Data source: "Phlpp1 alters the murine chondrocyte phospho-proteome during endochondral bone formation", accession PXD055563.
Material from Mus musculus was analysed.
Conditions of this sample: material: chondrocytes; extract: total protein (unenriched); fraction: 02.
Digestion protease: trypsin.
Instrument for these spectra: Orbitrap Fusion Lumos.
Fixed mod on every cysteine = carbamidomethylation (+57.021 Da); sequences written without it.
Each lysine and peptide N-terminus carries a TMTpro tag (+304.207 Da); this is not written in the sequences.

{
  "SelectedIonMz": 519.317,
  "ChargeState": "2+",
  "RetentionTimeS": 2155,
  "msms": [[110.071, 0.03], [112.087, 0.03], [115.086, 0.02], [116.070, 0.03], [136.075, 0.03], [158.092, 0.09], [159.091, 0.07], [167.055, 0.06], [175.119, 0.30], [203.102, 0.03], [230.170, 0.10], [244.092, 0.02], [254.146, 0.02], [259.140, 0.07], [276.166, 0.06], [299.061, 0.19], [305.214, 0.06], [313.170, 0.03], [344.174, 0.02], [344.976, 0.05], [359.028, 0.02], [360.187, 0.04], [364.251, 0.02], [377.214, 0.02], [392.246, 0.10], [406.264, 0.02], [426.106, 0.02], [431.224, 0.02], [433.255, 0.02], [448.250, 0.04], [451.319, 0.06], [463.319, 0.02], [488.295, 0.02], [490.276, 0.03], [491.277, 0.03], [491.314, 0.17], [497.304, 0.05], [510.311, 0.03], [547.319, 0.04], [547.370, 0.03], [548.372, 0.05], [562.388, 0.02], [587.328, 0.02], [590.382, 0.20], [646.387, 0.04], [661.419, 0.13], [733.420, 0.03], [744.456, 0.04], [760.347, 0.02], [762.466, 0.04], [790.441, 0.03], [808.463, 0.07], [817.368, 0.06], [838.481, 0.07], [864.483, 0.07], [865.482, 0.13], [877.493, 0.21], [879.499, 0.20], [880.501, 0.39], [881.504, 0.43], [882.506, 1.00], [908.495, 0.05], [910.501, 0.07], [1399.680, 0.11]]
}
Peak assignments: 175.119 = y1 +R, 276.166 = y2 +T, 377.214 = y3 +T, 448.250 = y4 +A, 547.319 = y5 +V, 646.387 = y6 +V, 392.246 = b1 +S, 491.314 = b2 +V, 590.382 = b3 +V, 661.419 = b4 +A, 762.466 = b5 +T, 158.092 = y1-17, 259.140 = y2-17, 360.187 = y3-17, 431.224 = y4-17, 744.456 = b5-18, 364.251 = a1, 463.319 = a2, 562.388 = a3, 510.311 = precursor-18^2, 112.087 = imm(R-17), 305.214 = intact tag
Call: SVVATTR (confidence 99%)
Elemental formula: C38[13C]7H81N11[15N]2O14
Calculated mass: 1036.6201 Da
Bonds covered: 6 of 6
Protein: Zinc finger CCCH-type antiviral protein 1 (Zc3hav1, Q3UPF5)
Residues: 63-69
Organism: Mus musculus
Precursor neutral mass: 1036.619 Da
Stretches of unproven order: none